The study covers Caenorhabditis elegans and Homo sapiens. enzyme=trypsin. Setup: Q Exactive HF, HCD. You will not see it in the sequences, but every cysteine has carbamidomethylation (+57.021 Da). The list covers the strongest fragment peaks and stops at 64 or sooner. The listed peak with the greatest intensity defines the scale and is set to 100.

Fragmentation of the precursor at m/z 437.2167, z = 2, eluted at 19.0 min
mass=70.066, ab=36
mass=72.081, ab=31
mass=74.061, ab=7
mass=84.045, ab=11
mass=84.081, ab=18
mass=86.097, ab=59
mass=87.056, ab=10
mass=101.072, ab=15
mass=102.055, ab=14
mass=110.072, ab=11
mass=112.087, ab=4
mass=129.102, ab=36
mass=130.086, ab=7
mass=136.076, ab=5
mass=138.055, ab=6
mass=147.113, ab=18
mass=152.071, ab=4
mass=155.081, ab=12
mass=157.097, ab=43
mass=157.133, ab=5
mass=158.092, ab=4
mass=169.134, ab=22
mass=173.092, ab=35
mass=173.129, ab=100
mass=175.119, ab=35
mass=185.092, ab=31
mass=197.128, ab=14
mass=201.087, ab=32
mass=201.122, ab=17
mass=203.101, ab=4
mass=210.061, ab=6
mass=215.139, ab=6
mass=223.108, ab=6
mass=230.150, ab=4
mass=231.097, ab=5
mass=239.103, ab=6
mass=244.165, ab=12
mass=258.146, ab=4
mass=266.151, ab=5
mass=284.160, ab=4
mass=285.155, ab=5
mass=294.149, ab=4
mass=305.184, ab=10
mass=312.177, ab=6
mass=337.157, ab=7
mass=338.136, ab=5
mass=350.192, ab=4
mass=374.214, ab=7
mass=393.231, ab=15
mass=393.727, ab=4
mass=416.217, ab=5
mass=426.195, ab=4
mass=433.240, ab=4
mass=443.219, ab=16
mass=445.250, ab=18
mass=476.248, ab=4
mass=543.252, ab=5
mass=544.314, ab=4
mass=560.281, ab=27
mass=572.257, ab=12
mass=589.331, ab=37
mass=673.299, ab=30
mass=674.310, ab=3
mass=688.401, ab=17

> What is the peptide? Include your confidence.
1) SLTEMHR [almost certain]

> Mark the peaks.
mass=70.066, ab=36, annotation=none
mass=72.081, ab=31, annotation=none
mass=74.061, ab=7, annotation=T immonium
mass=84.045, ab=11, annotation=E-H2O immonium
mass=84.081, ab=18, annotation=none
mass=86.097, ab=59, annotation=L/I immonium
mass=87.056, ab=10, annotation=none
mass=101.072, ab=15, annotation=none
mass=102.055, ab=14, annotation=E immonium
mass=110.072, ab=11, annotation=H immonium
mass=112.087, ab=4, annotation=R-NH3 immonium
mass=129.102, ab=36, annotation=none
mass=130.086, ab=7, annotation=none
mass=136.076, ab=5, annotation=none
mass=138.055, ab=6, annotation=none
mass=147.113, ab=18, annotation=none
mass=152.071, ab=4, annotation=none
mass=155.081, ab=12, annotation=none
mass=157.097, ab=43, annotation=none
mass=157.133, ab=5, annotation=none
mass=158.092, ab=4, annotation=y1-NH3
mass=169.134, ab=22, annotation=none
mass=173.092, ab=35, annotation=none
mass=173.129, ab=100, annotation=a2
mass=175.119, ab=35, annotation=y1
mass=185.092, ab=31, annotation=none
mass=197.128, ab=14, annotation=none
mass=201.087, ab=32, annotation=none
mass=201.122, ab=17, annotation=b2
mass=203.101, ab=4, annotation=none
mass=210.061, ab=6, annotation=none
mass=215.139, ab=6, annotation=none
mass=223.108, ab=6, annotation=none
mass=230.150, ab=4, annotation=none
mass=231.097, ab=5, annotation=none
mass=239.103, ab=6, annotation=none
mass=244.165, ab=12, annotation=none
mass=258.146, ab=4, annotation=none
mass=266.151, ab=5, annotation=none
mass=284.160, ab=4, annotation=b3-H2O
mass=285.155, ab=5, annotation=none
mass=294.149, ab=4, annotation=none
mass=305.184, ab=10, annotation=none
mass=312.177, ab=6, annotation=y2
mass=337.157, ab=7, annotation=y5^2+
mass=338.136, ab=5, annotation=none
mass=350.192, ab=4, annotation=none
mass=374.214, ab=7, annotation=none
mass=393.231, ab=15, annotation=none
mass=393.727, ab=4, annotation=none
mass=416.217, ab=5, annotation=none
mass=426.195, ab=4, annotation=y3-NH3
mass=433.240, ab=4, annotation=none
mass=443.219, ab=16, annotation=y3
mass=445.250, ab=18, annotation=none
mass=476.248, ab=4, annotation=none
mass=543.252, ab=5, annotation=none
mass=544.314, ab=4, annotation=none
mass=560.281, ab=27, annotation=none
mass=572.257, ab=12, annotation=y4
mass=589.331, ab=37, annotation=none
mass=673.299, ab=30, annotation=y5
mass=674.310, ab=3, annotation=none
mass=688.401, ab=17, annotation=none

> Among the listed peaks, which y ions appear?
y1, y2, y3, y4 and y5.

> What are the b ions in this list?
b2.

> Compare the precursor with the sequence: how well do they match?
Against the calculated m/z of 437.2160, the error is +1.6 ppm.